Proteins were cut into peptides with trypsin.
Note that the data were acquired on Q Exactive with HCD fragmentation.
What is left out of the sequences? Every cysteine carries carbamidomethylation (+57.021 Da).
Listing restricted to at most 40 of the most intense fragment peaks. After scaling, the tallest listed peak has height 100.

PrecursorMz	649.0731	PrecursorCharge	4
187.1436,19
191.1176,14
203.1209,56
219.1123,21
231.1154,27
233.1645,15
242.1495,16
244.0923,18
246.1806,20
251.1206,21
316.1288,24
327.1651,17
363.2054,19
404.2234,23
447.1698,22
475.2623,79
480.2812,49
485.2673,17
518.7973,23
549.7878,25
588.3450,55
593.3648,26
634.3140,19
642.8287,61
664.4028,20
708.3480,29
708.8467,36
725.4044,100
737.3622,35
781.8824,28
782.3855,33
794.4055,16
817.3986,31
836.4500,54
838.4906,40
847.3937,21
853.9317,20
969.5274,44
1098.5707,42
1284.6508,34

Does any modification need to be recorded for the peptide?
No, none to report.

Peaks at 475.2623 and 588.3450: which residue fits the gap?
Measured gap 113.0827 versus residue mass 113.0841: a match to leucine or isoleucine (L/I).

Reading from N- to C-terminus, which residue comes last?
Arginine, written R.

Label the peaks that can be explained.
725.4044: y7; 475.2623: y5; 642.8287: y11^2; 203.1209: a2; 588.3450: y6; 969.5274: y9; 1098.5707: y10; 838.4906: y8; 708.8467: y12^2 iso1; 1284.6508: y11; 782.3855: y13^2 iso1; 817.3986: y14^2; 708.3480: y12^2; 781.8824: y13^2; 231.1154: b2; 549.7878: y10^2; 316.1288: WE internal; 404.2234: y4; 447.1698: MWE internal; 847.3937: b9; 219.1123: AF internal; 363.2054: y7^2; 634.3140: y11-17^2; 485.2673: y9^2; 242.1495: GLA internal; 191.1176: AF-28 internal

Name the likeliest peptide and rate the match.
VMTATASQGLAFMWEMLHIAAASR, probability 0.99

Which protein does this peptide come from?
Pyruvate synthase subunit PorA (Pyruvate oxidoreductasealpha chain) (POR) (Pyruvic-ferredoxin oxidoreductase subunit alpha) (COPRO5265_1197, B5Y9Q8, Coprothermobacter proteolyticus), residues 74 to 97.

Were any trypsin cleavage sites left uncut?
There are none.

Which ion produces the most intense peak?
The ion y7 gives the peak at m/z 725.4044; it corresponds to the last 7 residues (HIAAASR), charge 1+.